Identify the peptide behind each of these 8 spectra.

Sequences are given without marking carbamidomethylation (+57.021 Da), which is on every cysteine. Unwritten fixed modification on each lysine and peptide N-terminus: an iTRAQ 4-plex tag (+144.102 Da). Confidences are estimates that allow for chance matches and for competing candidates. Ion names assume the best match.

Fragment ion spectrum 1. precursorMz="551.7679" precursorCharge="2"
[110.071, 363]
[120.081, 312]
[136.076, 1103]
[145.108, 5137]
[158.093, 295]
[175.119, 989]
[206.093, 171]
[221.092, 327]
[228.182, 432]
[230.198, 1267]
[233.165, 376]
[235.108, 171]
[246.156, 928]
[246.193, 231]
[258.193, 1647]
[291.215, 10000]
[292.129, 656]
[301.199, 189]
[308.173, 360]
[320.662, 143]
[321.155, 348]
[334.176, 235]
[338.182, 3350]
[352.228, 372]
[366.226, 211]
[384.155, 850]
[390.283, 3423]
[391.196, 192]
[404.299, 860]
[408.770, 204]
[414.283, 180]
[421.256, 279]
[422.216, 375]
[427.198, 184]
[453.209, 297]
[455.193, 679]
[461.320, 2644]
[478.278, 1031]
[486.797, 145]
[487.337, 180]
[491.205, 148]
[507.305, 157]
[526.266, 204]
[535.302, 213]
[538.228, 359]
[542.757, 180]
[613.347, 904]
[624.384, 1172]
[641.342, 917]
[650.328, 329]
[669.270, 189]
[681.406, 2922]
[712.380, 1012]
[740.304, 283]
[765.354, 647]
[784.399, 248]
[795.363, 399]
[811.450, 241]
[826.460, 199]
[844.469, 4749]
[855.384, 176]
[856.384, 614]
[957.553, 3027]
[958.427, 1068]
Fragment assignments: 175.119 is y1, 338.182 is y2, 453.209 is y3, 795.363 is y6, 308.173 is b1, 422.216 is b2, 535.302 is b3, 650.328 is b4, 765.354 is b5, 158.093 is y1-NH3, 321.155 is y2-NH3, 507.305 is a3, 136.076 is imm(Y), 145.108 is tag ion
Peptide: YNLDDYR, probability 0.90
Stretches of unproven order: none

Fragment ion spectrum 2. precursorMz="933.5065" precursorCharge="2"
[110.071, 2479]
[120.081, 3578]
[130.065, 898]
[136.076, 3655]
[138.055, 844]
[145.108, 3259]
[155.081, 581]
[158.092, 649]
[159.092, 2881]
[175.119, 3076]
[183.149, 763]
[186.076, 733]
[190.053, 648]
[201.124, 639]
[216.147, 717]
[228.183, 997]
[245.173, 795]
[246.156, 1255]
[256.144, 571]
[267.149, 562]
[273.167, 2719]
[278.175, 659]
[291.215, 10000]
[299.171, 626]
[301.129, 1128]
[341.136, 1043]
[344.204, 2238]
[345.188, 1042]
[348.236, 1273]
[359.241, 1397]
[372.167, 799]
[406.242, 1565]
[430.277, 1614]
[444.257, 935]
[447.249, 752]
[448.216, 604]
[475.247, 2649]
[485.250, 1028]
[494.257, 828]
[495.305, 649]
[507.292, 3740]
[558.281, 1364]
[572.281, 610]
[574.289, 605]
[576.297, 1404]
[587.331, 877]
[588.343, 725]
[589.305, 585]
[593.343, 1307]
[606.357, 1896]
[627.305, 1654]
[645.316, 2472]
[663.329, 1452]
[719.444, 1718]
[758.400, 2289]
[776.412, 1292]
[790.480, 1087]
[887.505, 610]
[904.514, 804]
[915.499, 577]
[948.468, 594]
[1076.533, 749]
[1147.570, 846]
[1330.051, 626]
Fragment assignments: 291.215 is y1, 406.242 is y2, 507.292 is y3, 606.357 is y4, 719.444 is y5, 790.480 is y6, 904.514 is y7, 273.167 is b1, 344.204 is b2, 475.247 is b3, 576.297 is b4, 663.329 is b5, 776.412 is b6, 1076.533 is b8, 1147.570 is b9, 588.343 is y4-H2O, 887.505 is y7-NH3, 444.257 is y7-NH3(2+), 593.343 is y9-H2O(2+), 558.281 is b4-H2O, 645.316 is b5-H2O, 758.400 is b6-H2O, 245.173 is a1, 447.249 is a3, 201.124 is internal SI, 299.171 is internal NAL, 301.129 is internal WN, 372.167 is internal WNA, 485.250 is internal IWNA, 159.092 is imm(W), 145.108 is tag ion
Peptide: QAMTSIWNALVTDK, probability 0.99
Stretches of unproven order: none

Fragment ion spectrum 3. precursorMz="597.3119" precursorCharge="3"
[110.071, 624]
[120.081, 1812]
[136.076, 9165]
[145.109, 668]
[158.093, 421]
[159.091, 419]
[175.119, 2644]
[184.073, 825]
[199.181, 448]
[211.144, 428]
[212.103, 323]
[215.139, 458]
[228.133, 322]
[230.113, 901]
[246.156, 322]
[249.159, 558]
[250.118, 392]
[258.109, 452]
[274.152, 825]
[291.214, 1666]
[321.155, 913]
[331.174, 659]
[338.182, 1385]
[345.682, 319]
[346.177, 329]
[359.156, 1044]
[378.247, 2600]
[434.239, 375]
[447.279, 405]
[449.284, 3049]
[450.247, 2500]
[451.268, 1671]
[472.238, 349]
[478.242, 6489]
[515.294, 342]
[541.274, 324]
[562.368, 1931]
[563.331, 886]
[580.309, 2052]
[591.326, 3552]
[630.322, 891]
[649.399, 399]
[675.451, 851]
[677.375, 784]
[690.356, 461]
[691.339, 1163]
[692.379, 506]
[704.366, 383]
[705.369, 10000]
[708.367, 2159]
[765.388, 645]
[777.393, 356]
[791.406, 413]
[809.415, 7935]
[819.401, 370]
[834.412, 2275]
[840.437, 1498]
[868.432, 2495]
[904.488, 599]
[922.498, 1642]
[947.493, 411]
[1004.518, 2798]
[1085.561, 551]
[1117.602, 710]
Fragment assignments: 175.119 is y1, 338.182 is y2, 451.268 is y3, 580.309 is y4, 708.367 is y5, 809.415 is y6, 922.498 is y7, 1085.561 is y8, 274.152 is b1, 331.174 is b2, 478.242 is b3, 591.326 is b4, 705.369 is b5, 868.432 is b6, 158.093 is y1-NH3, 321.155 is y2-NH3, 434.239 is y3-NH3, 690.356 is y5-H2O, 691.339 is y5-NH3, 345.682 is y5-H2O(2+), 346.177 is y5-NH3(2+), 791.406 is y6-H2O, 904.488 is y7-H2O, 246.156 is a1, 450.247 is a3, 563.331 is a4, 677.375 is a5, 840.437 is a6, 212.103 is internal TQ-H2O, 215.139 is internal LT, 228.133 is internal IN, 230.113 is internal TQ, 258.109 is internal QE, 359.156 is internal TQE, 472.238 is internal LTQE, 120.081 is imm(F), 136.076 is imm(Y), 145.109 is tag ion
Peptide: EGFINYLTQELYR, probability 0.99
Stretches of unproven order: none

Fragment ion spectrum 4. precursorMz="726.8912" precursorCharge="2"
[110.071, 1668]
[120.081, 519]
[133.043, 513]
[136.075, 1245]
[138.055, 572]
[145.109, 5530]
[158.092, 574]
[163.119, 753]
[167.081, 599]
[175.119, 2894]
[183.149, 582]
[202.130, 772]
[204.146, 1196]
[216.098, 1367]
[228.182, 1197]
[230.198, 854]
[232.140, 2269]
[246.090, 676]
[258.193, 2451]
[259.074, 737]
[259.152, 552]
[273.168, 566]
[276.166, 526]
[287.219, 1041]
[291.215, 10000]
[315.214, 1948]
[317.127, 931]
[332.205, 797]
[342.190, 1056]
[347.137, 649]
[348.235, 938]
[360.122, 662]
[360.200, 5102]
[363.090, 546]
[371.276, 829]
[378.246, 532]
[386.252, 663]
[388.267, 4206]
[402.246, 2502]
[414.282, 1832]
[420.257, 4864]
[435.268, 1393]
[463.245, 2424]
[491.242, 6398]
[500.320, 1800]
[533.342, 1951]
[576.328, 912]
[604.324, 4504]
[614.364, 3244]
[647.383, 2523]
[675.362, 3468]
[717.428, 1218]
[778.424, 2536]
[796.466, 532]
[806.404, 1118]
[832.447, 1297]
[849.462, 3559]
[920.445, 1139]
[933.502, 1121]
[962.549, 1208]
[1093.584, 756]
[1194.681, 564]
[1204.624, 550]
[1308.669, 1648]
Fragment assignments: 291.215 is y1, 420.257 is y2, 533.342 is y3, 647.383 is y4, 778.424 is y5, 849.462 is y6, 962.549 is y7, 1093.584 is y8, 232.140 is b1, 360.200 is b2, 491.242 is b3, 604.324 is b4, 675.362 is b5, 806.404 is b6, 920.445 is b7, 402.246 is y2-H2O, 1204.624 is y9-NH3, 342.190 is b2-H2O, 204.146 is a1, 332.205 is a2, 463.245 is a3, 576.328 is a4, 246.090 is internal MN, 317.127 is internal AMN, 145.109 is tag ion
Peptide: SQMLAMNIEK, probability 0.99
Stretches of unproven order: none

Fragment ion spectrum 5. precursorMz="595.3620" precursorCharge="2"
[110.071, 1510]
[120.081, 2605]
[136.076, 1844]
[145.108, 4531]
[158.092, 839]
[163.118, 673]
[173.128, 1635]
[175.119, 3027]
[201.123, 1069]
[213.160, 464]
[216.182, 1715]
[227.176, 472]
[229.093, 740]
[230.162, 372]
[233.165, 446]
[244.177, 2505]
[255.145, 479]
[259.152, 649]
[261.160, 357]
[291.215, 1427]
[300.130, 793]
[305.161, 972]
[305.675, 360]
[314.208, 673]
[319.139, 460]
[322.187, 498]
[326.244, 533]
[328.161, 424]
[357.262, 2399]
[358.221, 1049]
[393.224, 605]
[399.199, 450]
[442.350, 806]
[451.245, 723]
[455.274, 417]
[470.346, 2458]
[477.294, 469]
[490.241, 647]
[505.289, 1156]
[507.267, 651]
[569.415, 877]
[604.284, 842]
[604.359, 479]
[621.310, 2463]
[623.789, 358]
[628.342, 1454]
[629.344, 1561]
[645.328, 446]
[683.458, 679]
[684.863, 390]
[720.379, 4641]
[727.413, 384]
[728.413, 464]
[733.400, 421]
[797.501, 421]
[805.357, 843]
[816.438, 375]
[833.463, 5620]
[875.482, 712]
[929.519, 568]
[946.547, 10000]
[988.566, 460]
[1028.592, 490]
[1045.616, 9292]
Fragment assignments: 175.119 is y1, 322.187 is y2, 393.224 is y3, 507.267 is y4, 621.310 is y5, 720.379 is y6, 833.463 is y7, 946.547 is y8, 244.177 is b1, 357.262 is b2, 470.346 is b3, 569.415 is b4, 683.458 is b5, 797.501 is b6, 158.092 is y1-NH3, 305.161 is y2-NH3, 490.241 is y4-NH3, 604.284 is y5-NH3, 816.438 is y7-NH3, 929.519 is y8-NH3, 216.182 is a1, 442.350 is a3, 213.160 is internal LV, 227.176 is internal LL, 229.093 is internal NN, 300.130 is internal NNA, 326.244 is internal LLV, 328.161 is internal VNN, 399.199 is internal VNNA, 120.081 is imm(F), 145.108 is tag ion
Peptide: VLLVNNAFR, probability 0.99
Stretches of unproven order: none

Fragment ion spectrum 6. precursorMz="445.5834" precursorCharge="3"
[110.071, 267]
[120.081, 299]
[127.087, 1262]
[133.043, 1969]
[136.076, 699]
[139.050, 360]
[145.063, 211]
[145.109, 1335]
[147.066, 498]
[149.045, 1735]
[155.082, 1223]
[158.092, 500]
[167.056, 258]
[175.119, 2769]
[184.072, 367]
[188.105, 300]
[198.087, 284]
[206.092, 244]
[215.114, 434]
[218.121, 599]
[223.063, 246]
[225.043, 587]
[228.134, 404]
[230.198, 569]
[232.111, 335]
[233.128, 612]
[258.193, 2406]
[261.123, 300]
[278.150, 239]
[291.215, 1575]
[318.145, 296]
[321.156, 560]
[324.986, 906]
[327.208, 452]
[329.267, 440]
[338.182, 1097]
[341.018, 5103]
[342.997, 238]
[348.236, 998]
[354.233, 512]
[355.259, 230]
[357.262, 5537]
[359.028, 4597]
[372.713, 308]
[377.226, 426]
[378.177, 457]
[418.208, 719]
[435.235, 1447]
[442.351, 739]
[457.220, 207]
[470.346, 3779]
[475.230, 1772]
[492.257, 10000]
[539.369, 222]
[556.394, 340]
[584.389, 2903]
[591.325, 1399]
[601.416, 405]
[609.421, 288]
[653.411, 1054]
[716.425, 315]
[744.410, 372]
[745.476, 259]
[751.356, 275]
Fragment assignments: 175.119 is y1, 338.182 is y2, 435.235 is y3, 218.121 is y3(2+), 492.257 is y4, 591.325 is y5, 751.356 is y6, 258.193 is b1, 357.262 is b2, 470.346 is b3, 584.389 is b4, 158.092 is y1-NH3, 321.156 is y2-NH3, 418.208 is y3-NH3, 475.230 is y4-NH3, 230.198 is a1, 329.267 is a2, 442.351 is a3, 556.394 is a4, 127.087 is internal GP-CO, 155.082 is internal GP, 228.134 is internal LN, 233.128 is internal PY-CO, 261.123 is internal PY, 318.145 is internal GPY, 133.043 is imm(C(cam)), 136.076 is imm(Y), 145.109 is tag ion
Peptide: LVLNCVGPYR, probability 0.99
Stretches of unproven order: none

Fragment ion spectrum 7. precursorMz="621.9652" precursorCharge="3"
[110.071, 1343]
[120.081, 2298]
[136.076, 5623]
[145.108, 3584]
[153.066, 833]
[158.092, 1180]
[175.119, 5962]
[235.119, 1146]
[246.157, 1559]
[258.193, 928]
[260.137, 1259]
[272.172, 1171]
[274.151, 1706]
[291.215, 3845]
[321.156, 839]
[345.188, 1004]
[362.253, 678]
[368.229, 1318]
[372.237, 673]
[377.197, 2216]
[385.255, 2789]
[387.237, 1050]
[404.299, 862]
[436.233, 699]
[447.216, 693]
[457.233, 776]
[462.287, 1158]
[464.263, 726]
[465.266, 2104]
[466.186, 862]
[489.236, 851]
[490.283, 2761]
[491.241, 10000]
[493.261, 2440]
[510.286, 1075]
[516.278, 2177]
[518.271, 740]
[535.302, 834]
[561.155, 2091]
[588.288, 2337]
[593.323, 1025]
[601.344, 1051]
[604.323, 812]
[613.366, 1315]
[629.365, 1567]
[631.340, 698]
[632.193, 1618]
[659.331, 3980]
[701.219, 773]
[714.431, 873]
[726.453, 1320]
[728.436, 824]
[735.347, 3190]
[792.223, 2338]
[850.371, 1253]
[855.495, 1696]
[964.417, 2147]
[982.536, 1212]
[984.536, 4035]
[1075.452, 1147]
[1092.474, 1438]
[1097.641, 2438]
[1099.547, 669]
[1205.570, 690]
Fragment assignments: 175.119 is y1, 735.347 is y5, 850.371 is y6, 964.417 is y7, 1092.474 is y8, 1205.570 is y9, 377.197 is b2, 491.241 is b3, 588.288 is b4, 659.331 is b5, 158.092 is y1-NH3, 321.156 is y2-NH3, 1075.452 is y8-NH3, 631.340 is a5, 120.081 is imm(F), 136.076 is imm(Y), 145.108 is tag ion
Peptide: MTNPAIQNDFSYYR, probability 0.99
Stretches of unproven order: M1-T2, F10-Y13

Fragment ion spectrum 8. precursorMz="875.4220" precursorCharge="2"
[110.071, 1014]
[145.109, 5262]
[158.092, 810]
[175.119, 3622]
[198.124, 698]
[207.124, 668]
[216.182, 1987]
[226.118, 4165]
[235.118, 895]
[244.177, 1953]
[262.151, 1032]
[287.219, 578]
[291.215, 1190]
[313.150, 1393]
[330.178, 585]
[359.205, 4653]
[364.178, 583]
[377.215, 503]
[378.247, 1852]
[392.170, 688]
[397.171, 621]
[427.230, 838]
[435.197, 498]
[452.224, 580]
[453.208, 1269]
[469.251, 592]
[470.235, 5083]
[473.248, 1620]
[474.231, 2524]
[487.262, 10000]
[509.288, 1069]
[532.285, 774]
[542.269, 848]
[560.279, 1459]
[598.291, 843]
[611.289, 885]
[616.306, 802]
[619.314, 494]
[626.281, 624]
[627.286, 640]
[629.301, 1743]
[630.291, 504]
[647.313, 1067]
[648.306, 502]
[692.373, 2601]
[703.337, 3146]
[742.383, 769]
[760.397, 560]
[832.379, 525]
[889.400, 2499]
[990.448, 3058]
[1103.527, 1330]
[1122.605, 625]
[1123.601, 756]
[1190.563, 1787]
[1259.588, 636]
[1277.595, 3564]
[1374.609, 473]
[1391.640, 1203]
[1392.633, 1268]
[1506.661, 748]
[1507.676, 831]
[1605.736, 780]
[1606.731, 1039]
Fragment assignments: 175.119 is y1, 262.151 is y2, 487.262 is y4, 616.306 is y5, 703.337 is y6, 832.379 is y7, 889.400 is y8, 990.448 is y9, 1103.527 is y10, 1190.563 is y11, 1277.595 is y12, 1391.640 is y13, 1506.661 is y14, 244.177 is b1, 359.205 is b2, 473.248 is b3, 560.279 is b4, 647.313 is b5, 760.397 is b6, 158.092 is y1-NH3, 469.251 is y4-H2O, 470.235 is y4-NH3, 598.291 is y5-H2O, 1259.588 is y12-H2O, 1374.609 is y13-NH3, 542.269 is b4-H2O, 629.301 is b5-H2O, 630.291 is b5-NH3, 742.383 is b6-H2O, 216.182 is a1, 532.285 is a4, 619.314 is a5, 198.124 is internal PQ-CO, 226.118 is internal PQ, 313.150 is internal PQS, 145.109 is tag ion, 1392.633 is y13 iso1, 1507.676 is y14 iso1
Peptide: VDNSSLTGESEPQSR, probability 0.99
Stretches of unproven order: P12-Q13

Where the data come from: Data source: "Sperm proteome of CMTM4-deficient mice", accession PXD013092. Species sampled: Mus musculus. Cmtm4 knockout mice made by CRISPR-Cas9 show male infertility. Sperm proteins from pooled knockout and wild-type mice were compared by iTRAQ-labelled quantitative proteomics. Sample details: material: sperm; itraq mix: Cmtm4 knockout and wild type. Proteins were subjected to digestion with trypsin. Data were collected on Q Exactive.